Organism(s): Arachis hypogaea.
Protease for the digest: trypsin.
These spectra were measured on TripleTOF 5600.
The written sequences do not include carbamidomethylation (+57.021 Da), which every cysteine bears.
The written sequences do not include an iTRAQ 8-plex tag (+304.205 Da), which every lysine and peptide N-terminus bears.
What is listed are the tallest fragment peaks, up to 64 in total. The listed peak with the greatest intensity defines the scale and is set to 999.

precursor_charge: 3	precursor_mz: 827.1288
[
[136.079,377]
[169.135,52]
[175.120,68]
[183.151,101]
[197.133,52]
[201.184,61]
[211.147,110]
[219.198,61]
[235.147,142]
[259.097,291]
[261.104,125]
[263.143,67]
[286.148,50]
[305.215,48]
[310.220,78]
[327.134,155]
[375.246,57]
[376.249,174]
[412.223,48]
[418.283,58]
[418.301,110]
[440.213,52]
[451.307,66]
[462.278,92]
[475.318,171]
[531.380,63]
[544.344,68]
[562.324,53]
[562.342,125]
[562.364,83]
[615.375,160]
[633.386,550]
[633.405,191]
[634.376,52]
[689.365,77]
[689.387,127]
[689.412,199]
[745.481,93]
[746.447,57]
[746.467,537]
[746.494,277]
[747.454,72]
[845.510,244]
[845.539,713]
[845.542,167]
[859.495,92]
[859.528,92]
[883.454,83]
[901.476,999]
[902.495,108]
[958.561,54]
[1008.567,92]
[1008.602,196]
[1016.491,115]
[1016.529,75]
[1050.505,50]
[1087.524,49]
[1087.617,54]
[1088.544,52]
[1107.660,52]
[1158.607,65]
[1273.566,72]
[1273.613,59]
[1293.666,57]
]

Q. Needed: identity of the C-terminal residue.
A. R = arginine.

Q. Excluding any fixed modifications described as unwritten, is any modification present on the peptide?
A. No modification to report.

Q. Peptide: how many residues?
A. Length: 21 residues.

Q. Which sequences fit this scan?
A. AVSAIVYVVDAADPDNLSISR
Estimated confidence: secure

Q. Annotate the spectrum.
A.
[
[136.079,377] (unknown)
[169.135,52] (unknown)
[175.120,68] (y1)
[183.151,101] (unknown)
[197.133,52] (unknown)
[201.184,61] (unknown)
[211.147,110] (unknown)
[219.198,61] (unknown)
[235.147,142] (unknown)
[259.097,291] (unknown)
[261.104,125] (unknown)
[263.143,67] (unknown)
[286.148,50] (unknown)
[305.215,48] (tag ion)
[310.220,78] (unknown)
[327.134,155] (unknown)
[375.246,57] (unknown)
[376.249,174] (b1)
[412.223,48] (unknown)
[418.283,58] (unknown)
[418.301,110] (unknown)
[440.213,52] (int(PDNL))
[451.307,66] (unknown)
[462.278,92] (unknown)
[475.318,171] (b2)
[531.380,63] (unknown)
[544.344,68] (b3-H2O)
[562.324,53] (unknown)
[562.342,125] (b3)
[562.364,83] (unknown)
[615.375,160] (b4-H2O)
[633.386,550] (b4)
[633.405,191] (unknown)
[634.376,52] (unknown)
[689.365,77] (unknown)
[689.387,127] (y6)
[689.412,199] (unknown)
[745.481,93] (unknown)
[746.447,57] (unknown)
[746.467,537] (b5)
[746.494,277] (unknown)
[747.454,72] (unknown)
[845.510,244] (unknown)
[845.539,713] (b6)
[845.542,167] (unknown)
[859.495,92] (unknown)
[859.528,92] (unknown)
[883.454,83] (y8-H2O)
[901.476,999] (y8)
[902.495,108] (unknown)
[958.561,54] (unknown)
[1008.567,92] (unknown)
[1008.602,196] (b7)
[1016.491,115] (y9)
[1016.529,75] (unknown)
[1050.505,50] (unknown)
[1087.524,49] (y10)
[1087.617,54] (unknown)
[1088.544,52] (unknown)
[1107.660,52] (b8)
[1158.607,65] (unknown)
[1273.566,72] (unknown)
[1273.613,59] (y12)
[1293.666,57] (unknown)
]

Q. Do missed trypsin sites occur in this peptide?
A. Missed sites: 0.

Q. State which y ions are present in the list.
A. y1, y6, y8, y9, y10 and y12.

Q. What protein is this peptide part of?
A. ADP-ribosylation factor-like protein (Ahy_Scaffold1g107023, A0A444WUB1), residues 87 to 107.